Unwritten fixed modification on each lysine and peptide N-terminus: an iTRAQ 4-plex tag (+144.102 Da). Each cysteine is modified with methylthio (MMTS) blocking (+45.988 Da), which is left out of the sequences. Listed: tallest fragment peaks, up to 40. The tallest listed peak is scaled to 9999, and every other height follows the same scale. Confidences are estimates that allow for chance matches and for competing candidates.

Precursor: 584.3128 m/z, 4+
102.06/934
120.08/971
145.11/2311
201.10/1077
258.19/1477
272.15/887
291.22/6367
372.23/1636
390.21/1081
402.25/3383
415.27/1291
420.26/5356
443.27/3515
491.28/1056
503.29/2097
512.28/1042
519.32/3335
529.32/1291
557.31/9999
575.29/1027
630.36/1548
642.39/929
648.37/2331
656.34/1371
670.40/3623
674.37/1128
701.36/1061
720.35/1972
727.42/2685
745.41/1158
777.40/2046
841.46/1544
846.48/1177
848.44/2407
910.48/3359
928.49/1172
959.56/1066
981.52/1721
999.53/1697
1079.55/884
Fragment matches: [(258.19, "b1"), (291.22, "y1"), (372.23, "b2"), (402.25, "y2-H2O"), (415.27, "a3"), (420.26, "y2"), (443.27, "b3"), (519.32, "y3"), (529.32, "a4"), (557.31, "b4"), (630.36, "y4-H2O"), (648.37, "y4"), (670.40, "b5"), (727.42, "b6"), (777.40, "y5"), (841.46, "b7"), (848.44, "y6"), (910.48, "b8-H2O"), (928.49, "b8"), (981.52, "b9-H2O"), (999.53, "b9")]
Peptide: INANIGNSAVTSSIAEEVEK
Certainty: 99%
PTMs: only the fixed ones; Monoisotopic mass: 2333.2318 Da; Precursor mass error: -4.2 ppm; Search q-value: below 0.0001; Source protein: Phosphomethylpyrimidine synthase (thiC, B5EQ61); Order taken from the database: V10-I14

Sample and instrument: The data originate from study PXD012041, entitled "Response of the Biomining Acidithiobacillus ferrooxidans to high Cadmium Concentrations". This one is from Acidithiobacillus ferrooxidans ATCC 53993. Sample details: strain: ATCC 53993; material: cells; itraq mix: control (114), adapted to 100 mM CdSO4 (115), 60 min shock in 75 mM CdSO4 (116). The protein sample was treated with trypsin for digestion. The mass spectrometer used for acquisition was TripleTOF 5600.